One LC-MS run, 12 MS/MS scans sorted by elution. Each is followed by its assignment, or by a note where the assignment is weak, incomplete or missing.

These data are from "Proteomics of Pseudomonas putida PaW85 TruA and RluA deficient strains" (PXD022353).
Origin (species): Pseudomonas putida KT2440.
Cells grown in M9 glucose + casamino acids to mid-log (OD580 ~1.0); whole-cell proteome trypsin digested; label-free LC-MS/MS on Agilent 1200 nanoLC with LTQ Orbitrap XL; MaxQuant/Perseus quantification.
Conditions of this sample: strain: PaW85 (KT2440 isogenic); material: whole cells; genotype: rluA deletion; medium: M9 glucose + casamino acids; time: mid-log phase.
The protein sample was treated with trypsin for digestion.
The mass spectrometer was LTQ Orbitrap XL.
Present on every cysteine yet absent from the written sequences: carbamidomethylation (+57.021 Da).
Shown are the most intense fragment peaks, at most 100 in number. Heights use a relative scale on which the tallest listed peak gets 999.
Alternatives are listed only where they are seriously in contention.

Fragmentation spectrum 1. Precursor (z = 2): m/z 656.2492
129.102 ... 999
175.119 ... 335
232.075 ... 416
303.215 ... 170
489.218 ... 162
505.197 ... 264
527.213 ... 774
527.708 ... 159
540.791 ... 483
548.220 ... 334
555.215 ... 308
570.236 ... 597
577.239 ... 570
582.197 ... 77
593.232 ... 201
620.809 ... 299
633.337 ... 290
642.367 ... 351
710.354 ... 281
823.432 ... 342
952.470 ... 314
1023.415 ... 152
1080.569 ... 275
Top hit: not identified
Precursor neutral mass: 1310.484 Da

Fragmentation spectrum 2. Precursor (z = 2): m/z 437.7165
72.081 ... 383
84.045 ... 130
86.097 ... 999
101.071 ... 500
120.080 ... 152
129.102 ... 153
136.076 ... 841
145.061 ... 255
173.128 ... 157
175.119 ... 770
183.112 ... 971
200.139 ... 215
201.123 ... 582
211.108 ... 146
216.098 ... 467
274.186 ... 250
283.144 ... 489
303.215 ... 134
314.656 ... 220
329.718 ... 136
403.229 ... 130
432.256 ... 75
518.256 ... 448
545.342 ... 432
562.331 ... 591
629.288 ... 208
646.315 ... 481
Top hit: EVQDEVR
Chance of being right: 95%
Precursor neutral mass: 873.418 Da
Order not fixed by the main ion series: E1-V2
Peaks accounted for:
  175.119 y(1)
  274.186 y(2)
  403.229 y(3)
  518.256 y(4)
  646.315 y(5)
  629.288 y(5)-NH3
  314.656 y(5)-H2O²⁺
  211.108 b(2)-H2O
  201.123 a(2)
  72.081 immonium V
  84.045 immonium E-H2O
  101.071 immonium Q

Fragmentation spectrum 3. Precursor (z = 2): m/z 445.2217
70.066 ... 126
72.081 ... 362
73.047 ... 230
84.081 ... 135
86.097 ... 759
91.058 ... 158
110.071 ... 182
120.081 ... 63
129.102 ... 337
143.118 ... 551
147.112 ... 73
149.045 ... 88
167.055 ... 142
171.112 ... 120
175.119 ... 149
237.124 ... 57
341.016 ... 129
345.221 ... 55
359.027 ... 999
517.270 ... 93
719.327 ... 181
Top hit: GLSDGDLGR
Chance of being right: 75%
Alternatives: another sequence or form, probability 25%
Precursor neutral mass: 888.429 Da
Peaks accounted for:
  175.119 y(1)
  345.221 y(3)
  517.270 y(5)
  719.327 y(7)
  171.112 b(2)
  143.118 a(2)
  86.097 immonium L/I

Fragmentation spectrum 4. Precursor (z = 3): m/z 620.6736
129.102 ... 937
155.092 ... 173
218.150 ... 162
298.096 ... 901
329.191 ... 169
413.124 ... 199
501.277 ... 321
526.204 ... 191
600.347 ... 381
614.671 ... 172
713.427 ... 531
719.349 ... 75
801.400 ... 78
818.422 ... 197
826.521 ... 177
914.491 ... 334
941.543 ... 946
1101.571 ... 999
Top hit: no peptide assigned
Precursor neutral mass: 1858.999 Da
Seems to contain ions of: HCDILVATPGR/2 at m/z 619.82, with b(2) 298.096, y(3) 329.191, b(3) 413.124, y(5) 501.277, b(4) 526.204, y(6) 600.347, y(7) 713.427, y(9) 941.543, y(10) 1101.571

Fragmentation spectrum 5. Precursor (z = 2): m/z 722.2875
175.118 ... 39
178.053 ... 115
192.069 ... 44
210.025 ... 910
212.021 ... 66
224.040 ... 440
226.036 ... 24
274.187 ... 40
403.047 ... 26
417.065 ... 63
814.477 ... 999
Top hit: not identified
Precursor neutral mass: 1442.560 Da

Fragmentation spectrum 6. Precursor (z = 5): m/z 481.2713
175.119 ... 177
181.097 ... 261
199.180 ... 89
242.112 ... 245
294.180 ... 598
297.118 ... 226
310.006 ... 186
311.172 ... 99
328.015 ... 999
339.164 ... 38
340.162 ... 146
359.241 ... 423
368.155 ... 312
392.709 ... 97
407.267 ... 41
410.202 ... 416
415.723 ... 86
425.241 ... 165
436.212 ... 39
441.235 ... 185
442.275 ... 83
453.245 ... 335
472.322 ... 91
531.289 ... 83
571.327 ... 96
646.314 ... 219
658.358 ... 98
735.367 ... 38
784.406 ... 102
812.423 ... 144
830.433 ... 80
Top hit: no confident match
Precursor neutral mass: 2401.320 Da

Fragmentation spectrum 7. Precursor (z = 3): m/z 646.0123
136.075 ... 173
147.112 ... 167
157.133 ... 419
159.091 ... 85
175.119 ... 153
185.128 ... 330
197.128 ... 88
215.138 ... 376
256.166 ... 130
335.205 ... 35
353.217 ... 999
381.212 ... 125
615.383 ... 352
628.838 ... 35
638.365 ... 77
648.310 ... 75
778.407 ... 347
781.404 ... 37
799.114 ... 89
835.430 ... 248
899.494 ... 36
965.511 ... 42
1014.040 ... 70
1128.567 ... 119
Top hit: unidentified
Precursor neutral mass: 1935.015 Da

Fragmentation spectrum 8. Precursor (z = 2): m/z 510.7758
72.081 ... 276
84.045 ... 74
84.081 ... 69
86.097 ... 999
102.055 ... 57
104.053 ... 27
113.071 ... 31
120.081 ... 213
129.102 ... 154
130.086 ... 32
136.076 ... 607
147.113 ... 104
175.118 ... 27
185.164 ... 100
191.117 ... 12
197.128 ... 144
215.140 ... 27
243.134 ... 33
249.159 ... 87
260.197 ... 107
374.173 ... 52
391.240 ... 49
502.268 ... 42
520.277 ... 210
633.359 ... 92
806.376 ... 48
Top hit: [Gln->pyro-Glu]-QLYIEMLK
Chance of being right: 95%
Precursor neutral mass: 1019.537 Da
Order not fixed by the main ion series: Q1-Y3
Peaks accounted for:
  147.113 y(1)
  260.197 y(2)
  391.240 y(3)
  520.277 y(4)
  633.359 y(5)
  129.102 y(1)-H2O
  130.086 y(1)-NH3
  84.045 a(1)
  197.128 a(2)
  502.268 precursor-NH3²⁺
  215.140 IE-CO internal
  243.134 IE internal
  374.173 IEM internal
  84.081 immonium K-NH3
  86.097 immonium L/I
  102.055 immonium E
  104.053 immonium M
  136.076 immonium Y

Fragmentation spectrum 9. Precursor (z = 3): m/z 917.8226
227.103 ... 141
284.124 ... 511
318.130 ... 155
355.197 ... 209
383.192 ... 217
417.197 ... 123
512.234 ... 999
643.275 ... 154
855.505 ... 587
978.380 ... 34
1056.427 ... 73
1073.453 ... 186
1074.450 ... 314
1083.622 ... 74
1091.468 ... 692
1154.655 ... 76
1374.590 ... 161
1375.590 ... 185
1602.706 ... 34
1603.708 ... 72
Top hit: none found
Precursor neutral mass: 2750.446 Da

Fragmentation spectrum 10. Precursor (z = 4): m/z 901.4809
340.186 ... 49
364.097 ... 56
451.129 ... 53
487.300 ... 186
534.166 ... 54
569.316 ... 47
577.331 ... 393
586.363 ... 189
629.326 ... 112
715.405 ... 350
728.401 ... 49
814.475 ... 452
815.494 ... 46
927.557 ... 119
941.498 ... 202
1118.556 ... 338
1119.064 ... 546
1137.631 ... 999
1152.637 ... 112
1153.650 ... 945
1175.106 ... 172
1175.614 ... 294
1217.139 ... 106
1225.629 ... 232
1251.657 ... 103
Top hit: LLGAAHVDYLVPNRFEYGYGLTPEIVEVALQR
Chance of being right: 90%
Precursor neutral mass: 3601.894 Da
Order not fixed by the main ion series: L1-V11, P12-G20, P23-E24, A29-R32
Peaks accounted for:
  487.300 y(4)
  586.363 y(5)
  715.405 y(6)
  814.475 y(7)
  927.557 y(8)
  1153.650 y(10)
  577.331 y(10)²⁺
  1152.637 b(11)
  1118.556 b(20)²⁺
  1175.106 b(21)²⁺
  1225.629 b(22)²⁺
  340.186 PEI internal
  1119.064 b(20)²⁺+i
  1175.614 b(21)²⁺+i

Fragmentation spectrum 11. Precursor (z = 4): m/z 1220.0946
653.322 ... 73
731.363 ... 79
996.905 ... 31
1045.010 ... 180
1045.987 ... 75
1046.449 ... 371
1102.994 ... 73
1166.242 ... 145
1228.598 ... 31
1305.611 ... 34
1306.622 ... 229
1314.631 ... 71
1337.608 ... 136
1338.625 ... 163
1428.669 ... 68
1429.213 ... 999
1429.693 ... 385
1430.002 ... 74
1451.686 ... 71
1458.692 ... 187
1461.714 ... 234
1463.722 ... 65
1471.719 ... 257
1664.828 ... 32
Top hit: no peptide assigned
Precursor neutral mass: 4876.349 Da

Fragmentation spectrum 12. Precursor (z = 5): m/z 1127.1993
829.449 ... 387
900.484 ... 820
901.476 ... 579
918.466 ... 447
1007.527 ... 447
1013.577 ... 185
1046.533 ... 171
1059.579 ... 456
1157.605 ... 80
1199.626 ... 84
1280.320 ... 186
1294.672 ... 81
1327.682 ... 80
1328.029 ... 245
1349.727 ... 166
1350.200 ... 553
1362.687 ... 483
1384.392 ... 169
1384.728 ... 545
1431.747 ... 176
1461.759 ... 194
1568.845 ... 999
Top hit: no confident match
Precursor neutral mass: 5630.960 Da